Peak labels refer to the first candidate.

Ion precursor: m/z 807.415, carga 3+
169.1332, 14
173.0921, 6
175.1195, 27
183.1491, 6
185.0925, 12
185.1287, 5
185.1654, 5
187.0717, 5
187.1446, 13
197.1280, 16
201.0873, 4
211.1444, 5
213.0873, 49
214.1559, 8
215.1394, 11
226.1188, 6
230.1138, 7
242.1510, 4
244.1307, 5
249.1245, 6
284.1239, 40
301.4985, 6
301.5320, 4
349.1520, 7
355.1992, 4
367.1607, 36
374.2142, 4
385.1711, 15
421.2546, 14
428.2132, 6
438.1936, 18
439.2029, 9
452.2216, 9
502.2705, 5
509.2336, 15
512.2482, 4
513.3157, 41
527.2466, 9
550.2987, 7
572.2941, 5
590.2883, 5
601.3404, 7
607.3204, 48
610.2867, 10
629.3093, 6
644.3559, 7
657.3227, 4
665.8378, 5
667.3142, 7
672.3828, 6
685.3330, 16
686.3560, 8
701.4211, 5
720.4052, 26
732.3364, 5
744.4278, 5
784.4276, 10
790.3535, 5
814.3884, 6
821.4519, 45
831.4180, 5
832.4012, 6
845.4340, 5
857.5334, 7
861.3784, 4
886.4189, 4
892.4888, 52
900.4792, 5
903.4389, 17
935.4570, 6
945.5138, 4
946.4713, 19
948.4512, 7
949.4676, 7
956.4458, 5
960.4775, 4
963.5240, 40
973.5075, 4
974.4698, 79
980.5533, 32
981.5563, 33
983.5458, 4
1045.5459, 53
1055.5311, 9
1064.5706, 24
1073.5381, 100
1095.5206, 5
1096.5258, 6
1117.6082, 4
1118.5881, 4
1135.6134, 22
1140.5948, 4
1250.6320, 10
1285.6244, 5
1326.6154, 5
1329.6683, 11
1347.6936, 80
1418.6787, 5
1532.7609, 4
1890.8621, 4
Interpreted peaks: y1 +R (175.1195); y3 +FV (421.2546); y4 +E (550.2987); y5 +G (607.3204); y6 +I (720.4052); y7 +T (821.4519); y8 +A (892.4888); y9 +A (963.5240); y10 +T (1064.5706); y11 +A (1135.6134); y12 +D (1250.6320); y13 +P (1347.6936); b6 (685.3330); b7 +F (832.4012); b8 +A (903.4389); b8++ (452.2216); b9 +A (974.4698); b10 +V (1073.5381); b12 +PD (1285.6244); y5-NH3 (590.2883); y9-H2O (945.5138); y11-H2O (1117.6082); y11-NH3 (1118.5881); y13-H2O (1329.6683); y13-NH3++ (665.8378); b6-H2O (667.3142); b7-H2O (814.3884); b10-H2O (1055.5311); a2 (215.1394); a9 (946.4713); a10 (1045.5459); internal-VP-CO (169.1332); internal-AT (173.0921); internal-PD-CO (185.0925); internal-DA (187.0717); internal-VP (197.1280); internal-PD (213.0873); internal-ATA-H2O (226.1188); internal-AAV (242.1510); internal-ATA (244.1307); internal-PDA (284.1239); internal-PDAT (385.1711); internal-PDATAA (527.2466)
Ranking:
1. EIGRNDFAAVPDATAATIGEFVR, 99%
Modifications: none; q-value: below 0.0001; Neutral mass: 2419.223 Da

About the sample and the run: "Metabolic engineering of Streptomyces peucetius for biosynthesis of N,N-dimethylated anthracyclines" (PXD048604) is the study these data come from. The sample was prepared from Streptomyces peucetius subsp. caesius. The peptides result from digestion with trypsin. Tandem mass spectra were obtained on Q Exactive HF by means of HCD fragmentation.